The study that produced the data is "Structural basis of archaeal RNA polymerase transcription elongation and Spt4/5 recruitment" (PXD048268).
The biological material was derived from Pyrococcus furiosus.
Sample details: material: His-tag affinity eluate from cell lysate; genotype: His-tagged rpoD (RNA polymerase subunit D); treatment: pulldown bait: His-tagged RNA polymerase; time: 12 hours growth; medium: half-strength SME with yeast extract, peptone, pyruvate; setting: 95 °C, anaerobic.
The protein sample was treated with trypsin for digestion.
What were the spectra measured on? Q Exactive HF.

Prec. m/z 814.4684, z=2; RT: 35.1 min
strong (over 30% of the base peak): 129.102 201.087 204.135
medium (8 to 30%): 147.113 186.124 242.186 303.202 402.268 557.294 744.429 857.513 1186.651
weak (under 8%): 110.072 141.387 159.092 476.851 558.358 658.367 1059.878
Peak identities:
y1 +K 147.11
y2 +G 204.14
y3 +V 303.20
y4 +V 402.27
y6 +GV 558.36
y8 +GE 744.43
y9 +L 857.51
y12 +DTI 1186.65
b2 +AE 201.09
b5 +LKD 557.29
y1-H2O 129.10
y2-H2O 186.12
int LK 242.19
Ranking:
1. AELKDTILGEGVVVGK 99%
Chemical formula: C72H126N18O24 | Monoisotopic mass: 1626.9192 Da | Error: +1.8 ppm | Share of listed intensity explained: 89% | Observed mass: 1626.922 Da | Residues whose order the peaks leave open: A1-E2, L3-K4, T6-I7, G9-E10, G11-V12